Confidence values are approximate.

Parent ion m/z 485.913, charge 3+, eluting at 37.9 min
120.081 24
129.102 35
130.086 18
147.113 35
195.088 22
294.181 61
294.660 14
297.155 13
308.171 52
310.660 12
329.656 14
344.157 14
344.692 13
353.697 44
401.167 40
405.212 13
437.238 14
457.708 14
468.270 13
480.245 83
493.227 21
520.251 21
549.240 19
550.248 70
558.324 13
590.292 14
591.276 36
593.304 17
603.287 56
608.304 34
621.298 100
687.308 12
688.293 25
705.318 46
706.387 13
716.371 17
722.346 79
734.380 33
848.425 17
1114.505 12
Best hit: DRGGYHDIANPLK
Reliability: fairly high, 90%
Also possible: nothing close
Molecular formula: C63H98N20O20; Source protein: Crh-like protein CRH11 (CRH11, Q5AFA2); Organism: Candida albicans; Termini: one end was not made by the enzyme; Order not fixed by the main ion series: D1-Y5, H6-D7, P11-L12
Labelled peaks:
129.102,y1-H2O
130.086,y1-NH3
147.113,y1
401.167,b7++
457.708,b8++
480.245,parent-NH3+++
493.227,b9++
549.240,b5
550.248,b10++

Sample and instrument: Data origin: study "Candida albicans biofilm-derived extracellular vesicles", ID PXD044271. Organism(s): Candida albicans. Sample conditions: strain: SC5314; material: biofilm-derived extracellular vesicles; medium: RPMI 1640 with HEPES; time: 48 h biofilm growth. Digestion of the proteins employed trypsin. What were the spectra measured on? Q Exactive HF.